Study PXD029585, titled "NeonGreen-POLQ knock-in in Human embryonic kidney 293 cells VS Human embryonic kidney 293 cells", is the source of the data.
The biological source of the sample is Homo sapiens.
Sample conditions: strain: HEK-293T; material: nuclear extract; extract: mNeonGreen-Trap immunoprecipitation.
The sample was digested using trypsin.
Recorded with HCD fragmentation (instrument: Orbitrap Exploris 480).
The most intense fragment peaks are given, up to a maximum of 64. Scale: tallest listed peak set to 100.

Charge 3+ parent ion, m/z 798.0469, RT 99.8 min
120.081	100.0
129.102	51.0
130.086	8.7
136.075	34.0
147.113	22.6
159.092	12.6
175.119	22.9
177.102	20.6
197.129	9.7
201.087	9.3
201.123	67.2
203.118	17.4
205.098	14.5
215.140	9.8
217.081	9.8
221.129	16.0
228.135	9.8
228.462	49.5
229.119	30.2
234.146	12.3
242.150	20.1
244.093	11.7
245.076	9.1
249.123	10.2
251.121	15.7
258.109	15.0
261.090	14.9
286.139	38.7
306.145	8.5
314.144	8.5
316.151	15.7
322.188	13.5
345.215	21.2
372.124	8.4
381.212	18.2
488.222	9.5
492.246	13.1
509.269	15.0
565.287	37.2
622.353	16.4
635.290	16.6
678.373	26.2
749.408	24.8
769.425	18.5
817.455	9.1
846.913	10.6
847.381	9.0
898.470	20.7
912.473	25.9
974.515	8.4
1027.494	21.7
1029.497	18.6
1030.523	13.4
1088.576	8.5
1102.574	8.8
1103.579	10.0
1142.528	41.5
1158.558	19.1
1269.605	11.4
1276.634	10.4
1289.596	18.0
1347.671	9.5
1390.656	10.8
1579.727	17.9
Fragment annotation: immonium F 120.081 | y1-18 129.102 | y1-17 130.086 | y1 147.113 | y2 234.146 | a2 251.121 | y3 381.212 | internal MENL 488.222 | y4-17 492.246 | y4 509.269 | y5 622.353 | b5 635.290 | y6 769.425 | b7-17 847.381 | y7 898.470 | y8 1029.497 | y9 1158.558 | y10-17 1269.605
Peptide matches: {"FMENLQTEIQEMEFLQFSK": "very strong, 99%"}
PTMs: none; Matched intensity: 32%; Bond coverage: 10 of 18; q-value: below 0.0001; Protein match: Calcium uptake protein 2, mitochondrial (MICU2, Q8IYU8); Residues: 255-273; Measured neutral mass: 2391.119 Da; Residues whose order the peaks leave open: F1-L5, Q6-Q10
Likely also present: DLGVTDVLCEACDQLGWTKPTK/3 at m/z 798.06, with b2 229.119 | b3 286.139 | y3 345.215 | y7 817.455 | y11 1276.634 | y12 1347.671 | y14 1579.727